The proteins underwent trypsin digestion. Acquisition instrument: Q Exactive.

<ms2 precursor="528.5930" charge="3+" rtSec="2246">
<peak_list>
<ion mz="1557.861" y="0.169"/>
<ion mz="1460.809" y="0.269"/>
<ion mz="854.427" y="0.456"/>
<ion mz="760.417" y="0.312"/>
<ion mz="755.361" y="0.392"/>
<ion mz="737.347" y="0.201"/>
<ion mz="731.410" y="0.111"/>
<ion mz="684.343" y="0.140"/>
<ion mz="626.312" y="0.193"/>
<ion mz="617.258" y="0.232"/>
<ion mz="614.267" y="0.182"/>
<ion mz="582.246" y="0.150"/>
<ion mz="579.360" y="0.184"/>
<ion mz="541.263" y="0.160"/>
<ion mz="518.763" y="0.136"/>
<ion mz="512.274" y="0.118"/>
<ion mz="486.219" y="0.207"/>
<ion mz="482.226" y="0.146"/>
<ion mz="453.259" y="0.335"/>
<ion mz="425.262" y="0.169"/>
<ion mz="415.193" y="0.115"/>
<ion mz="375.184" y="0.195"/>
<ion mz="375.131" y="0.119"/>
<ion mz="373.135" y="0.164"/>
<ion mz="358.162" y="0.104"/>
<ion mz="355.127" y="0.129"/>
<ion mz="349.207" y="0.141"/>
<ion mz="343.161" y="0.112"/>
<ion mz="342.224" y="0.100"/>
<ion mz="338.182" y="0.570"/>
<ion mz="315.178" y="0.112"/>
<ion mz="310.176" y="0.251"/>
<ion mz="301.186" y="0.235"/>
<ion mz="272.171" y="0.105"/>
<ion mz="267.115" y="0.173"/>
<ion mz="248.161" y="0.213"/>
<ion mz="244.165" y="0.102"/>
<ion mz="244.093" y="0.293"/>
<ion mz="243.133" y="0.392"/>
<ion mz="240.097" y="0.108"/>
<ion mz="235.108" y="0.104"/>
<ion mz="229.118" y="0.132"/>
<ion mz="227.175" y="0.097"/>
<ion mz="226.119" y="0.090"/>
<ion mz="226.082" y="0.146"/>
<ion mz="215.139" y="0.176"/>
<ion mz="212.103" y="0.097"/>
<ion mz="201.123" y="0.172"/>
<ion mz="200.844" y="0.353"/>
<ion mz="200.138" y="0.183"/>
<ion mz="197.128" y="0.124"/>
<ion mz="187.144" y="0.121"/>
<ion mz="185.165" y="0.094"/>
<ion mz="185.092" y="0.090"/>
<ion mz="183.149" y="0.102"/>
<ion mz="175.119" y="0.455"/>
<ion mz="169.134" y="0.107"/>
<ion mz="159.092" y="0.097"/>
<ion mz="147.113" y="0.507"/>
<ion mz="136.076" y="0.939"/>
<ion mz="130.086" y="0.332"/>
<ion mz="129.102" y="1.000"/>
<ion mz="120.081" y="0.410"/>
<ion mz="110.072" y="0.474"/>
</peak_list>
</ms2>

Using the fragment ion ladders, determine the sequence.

The precursor at m/z 528.5930, charge 3+, has a neutral mass of 1582.757 Da.

y series, C-terminal residue first, counted from water plus a proton (19.018):
y1 147.113: +128.095 = K
y2 248.161: +101.048 = T
y3 349.207: +101.046 = T
y4 512.274: +163.067 = Y
y5 626.312: +114.038 = N
y6 755.361: +129.049 = E
y7 854.427: +99.066 = V
Step from the last y ion to MH+: 729.34 = an open gap

We read the b series from the N-terminus, starting from a proton (1.007):
b2 243.133: +242.126 = possibly E + L/I, or K + N (order not shown)
b3 358.162: +115.029 = D
b4 486.219: +128.057 = Q
b5 617.258: +131.039 = M

Joining the ladders at b 617.258 and y 854.427: 113.09 = L/I

Together the steps give <gap 242.126>DQMLVENYTTK, with each open stretch written as its mass. Each L may be isoleucine.

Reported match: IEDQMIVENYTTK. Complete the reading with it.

IE weighs 242.127, for the gap of 242.126.
The whole peptide comes to 1582.755 Da, against 1582.757 measured.

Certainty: almost certain, 99%
Assignments: 129.102 is y1-H2O; 130.086 is y1-NH3; 136.076 is Imm-Y; 147.113 is y1; 215.139 is a2; 243.133 is b2; 248.161 is y2; 343.161 is int VEN; 349.207 is y3; 355.127 is int EDQ-H2O; 358.162 is b3; 373.135 is int EDQ; 375.131 is int DQM; 486.219 is b4; 512.274 is y4; 541.263 is y9-NH3++; 617.258 is b5; 626.312 is y5; 737.347 is y6-H2O; 755.361 is y6; 854.427 is y7